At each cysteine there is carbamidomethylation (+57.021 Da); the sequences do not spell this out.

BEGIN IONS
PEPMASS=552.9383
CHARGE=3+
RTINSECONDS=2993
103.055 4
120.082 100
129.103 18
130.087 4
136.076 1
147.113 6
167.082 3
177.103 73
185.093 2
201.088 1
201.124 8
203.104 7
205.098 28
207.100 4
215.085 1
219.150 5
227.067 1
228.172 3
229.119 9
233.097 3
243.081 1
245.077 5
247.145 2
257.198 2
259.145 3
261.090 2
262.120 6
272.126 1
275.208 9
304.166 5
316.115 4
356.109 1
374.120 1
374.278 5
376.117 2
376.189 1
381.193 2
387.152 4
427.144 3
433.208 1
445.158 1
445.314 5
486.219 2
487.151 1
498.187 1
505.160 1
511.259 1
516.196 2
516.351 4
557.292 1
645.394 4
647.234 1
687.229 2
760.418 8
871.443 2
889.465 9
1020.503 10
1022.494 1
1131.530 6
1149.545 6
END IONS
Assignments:
* 120.082 = imm F
* 129.103 = y1-H2O
* 130.087 = y1-NH3
* 147.113 = y1
* 177.103 = a2
* 201.088 = int(EA)
* 201.124 = int(VE-CO)
* 205.098 = b2
* 219.150 = int(FV-CO)
* 227.067 = int(ED-H2O)
* 228.172 = int(VK)
* 229.119 = int(VE)
* 233.097 = int(EM-CO)
* 243.081 = int(EM-H2O)
* 245.077 = int(ED)
* 247.145 = int(FV)
* 257.198 = y2-H2O
* 261.090 = int(EM)
* 262.120 = b3
* 272.126 = int(EAA)
* 275.208 = y2
* 304.166 = int(GFV)
* 316.115 = int(DEA)
* 356.109 = int(EDE-H2O)
* 374.120 = int(EDE)
* 374.278 = y3
* 376.117 = int(MED)
* 376.189 = int(FVE)
* 387.152 = int(DEAA)
* 433.208 = int(GFVE)
* 445.158 = int(EDEA)
* 445.314 = y4
* 505.160 = int(EMED)
* 516.351 = y5
* 645.394 = y6
* 760.418 = y7
* 889.465 = y8
* 1020.503 = y9
* 1131.530 = y10-H2O
* 1149.545 = y10
Call: GFGFVEMEDEAAVKK, near certain, 99%
Modifications: none; Chemical formula: C74H113N17O24S; From protein: RNA-binding protein (rbpD, A0A0B7GZV0); Precursor neutral mass: 1655.793 Da

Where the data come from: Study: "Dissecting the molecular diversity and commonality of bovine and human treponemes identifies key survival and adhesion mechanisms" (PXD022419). Sample details: material: cell pellet. Protein digestion was performed with trypsin. The instrument in this experiment was Q Exactive.